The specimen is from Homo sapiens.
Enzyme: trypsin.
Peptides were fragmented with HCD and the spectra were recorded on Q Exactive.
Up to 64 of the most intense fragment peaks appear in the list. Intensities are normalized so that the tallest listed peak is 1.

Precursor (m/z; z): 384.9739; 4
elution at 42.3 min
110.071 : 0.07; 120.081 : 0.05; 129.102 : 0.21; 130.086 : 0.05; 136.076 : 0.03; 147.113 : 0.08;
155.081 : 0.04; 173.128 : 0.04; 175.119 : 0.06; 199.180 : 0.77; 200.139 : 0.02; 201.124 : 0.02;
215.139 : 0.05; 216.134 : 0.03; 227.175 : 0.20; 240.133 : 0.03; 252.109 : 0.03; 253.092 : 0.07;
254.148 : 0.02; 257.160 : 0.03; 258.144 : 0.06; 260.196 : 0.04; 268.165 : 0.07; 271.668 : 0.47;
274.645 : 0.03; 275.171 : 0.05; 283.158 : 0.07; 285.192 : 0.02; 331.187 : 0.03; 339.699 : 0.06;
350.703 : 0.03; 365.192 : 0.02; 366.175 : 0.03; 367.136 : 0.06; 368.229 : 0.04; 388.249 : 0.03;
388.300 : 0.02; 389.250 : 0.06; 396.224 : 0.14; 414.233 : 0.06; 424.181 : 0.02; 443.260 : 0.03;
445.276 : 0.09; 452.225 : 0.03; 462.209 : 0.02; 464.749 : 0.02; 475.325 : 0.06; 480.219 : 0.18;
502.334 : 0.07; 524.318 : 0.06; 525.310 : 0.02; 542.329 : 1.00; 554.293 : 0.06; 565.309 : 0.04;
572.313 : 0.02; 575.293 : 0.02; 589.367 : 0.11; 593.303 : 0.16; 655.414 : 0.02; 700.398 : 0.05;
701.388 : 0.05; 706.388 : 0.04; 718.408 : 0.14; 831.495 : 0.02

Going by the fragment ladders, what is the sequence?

For precursor m/z 384.9739 and charge 4+: neutral mass 1535.866 Da.

Reading from the C-terminal end, the y series starts at water plus a proton (19.018):
y1 147.113: +128.095 = K
y2 260.196: +113.083 = L/I
y4 475.325: +215.129 = possibly K + S (order not shown)
y5 589.367: +114.042 = N
y6 718.408: +129.041 = E
y7 831.495: +113.087 = L/I
Interval from the last y ion to the full peptide (MH+): 705.38 = residues not identified by this step

b series read N-terminus first; origin at a proton (1.007):
b2 227.175: +226.168 = possibly L/I + L/I
b ion 593.303: +366.128 = residues not identified by this step
b ion 706.388: +113.085 = L/I

Reading, N- to C-terminus: <gap 226.168><gap 366.128>LLEN<gap 215.129>LK (unresolved stretches are given as masses). Any L could be I.

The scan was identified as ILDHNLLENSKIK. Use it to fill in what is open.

226.168 Da is IL, whose residues add up to 226.168.
366.128 Da is DHN, whose residues add up to 366.129.
215.129 Da is SK, whose residues add up to 215.127.
The whole peptide comes to 1535.867 Da, against 1535.866 measured.

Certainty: confident, 99%
Peak annotations: imm H 110.071; y(1)-H2O 129.102; y(1)-NH3 130.086; y(1) 147.113; a(2) 199.180; b(2) 227.175; b(4)(2+) 240.133; y(2) 260.196; y(6)-H2O(2+) 350.703; HNL internal 365.192; LDH internal 366.175; DHN internal 367.136; NSKI internal 443.260; y(4) 475.325; LDHN internal 480.219; a(5) 565.309; b(10)(2+) 575.293; y(5) 589.367; b(5) 593.303; y(6)-H2O 700.398; y(6)-NH3 701.388; b(6) 706.388; y(6) 718.408; y(7) 831.495